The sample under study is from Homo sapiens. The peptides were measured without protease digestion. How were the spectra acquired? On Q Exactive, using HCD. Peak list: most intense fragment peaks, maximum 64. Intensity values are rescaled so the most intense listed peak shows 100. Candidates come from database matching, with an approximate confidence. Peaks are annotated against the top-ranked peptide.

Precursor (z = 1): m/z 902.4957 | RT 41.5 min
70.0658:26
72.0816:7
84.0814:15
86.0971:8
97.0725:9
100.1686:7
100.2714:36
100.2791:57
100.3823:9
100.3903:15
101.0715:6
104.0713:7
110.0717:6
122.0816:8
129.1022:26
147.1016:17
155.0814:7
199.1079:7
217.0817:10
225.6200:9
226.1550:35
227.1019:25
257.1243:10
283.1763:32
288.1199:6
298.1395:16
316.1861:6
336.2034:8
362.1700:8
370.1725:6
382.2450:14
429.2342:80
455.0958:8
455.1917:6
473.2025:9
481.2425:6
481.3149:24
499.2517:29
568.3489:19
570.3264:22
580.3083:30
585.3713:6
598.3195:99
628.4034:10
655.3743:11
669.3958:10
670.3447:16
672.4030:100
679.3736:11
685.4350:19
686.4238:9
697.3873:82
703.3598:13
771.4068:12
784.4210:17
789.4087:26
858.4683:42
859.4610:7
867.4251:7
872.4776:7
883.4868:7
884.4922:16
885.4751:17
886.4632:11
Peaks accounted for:
585.3713,y5
672.4030,y6 +S
670.3447,b6
771.4068,b7 +T
568.3489,y5-NH3
655.3743,y6-NH3
784.4210,y7-NH3
884.4922,precursor-H2O
885.4751,precursor-NH3
70.0658,immonium P
72.0816,immonium V
86.0971,immonium L/I
Candidates:
- TESPVRTL, probability 0.98
PTMs: none | Elemental formula: C38H67N11O14 | Precursor error: +1.7 ppm | Matched intensity: 20% | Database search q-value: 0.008 | Protein match: Peptidyl-prolyl cis-trans isomerase FKBP11 (FKBP11, Q9NYL4) | Species: Homo sapiens | Precursor neutral mass: 901.488 Da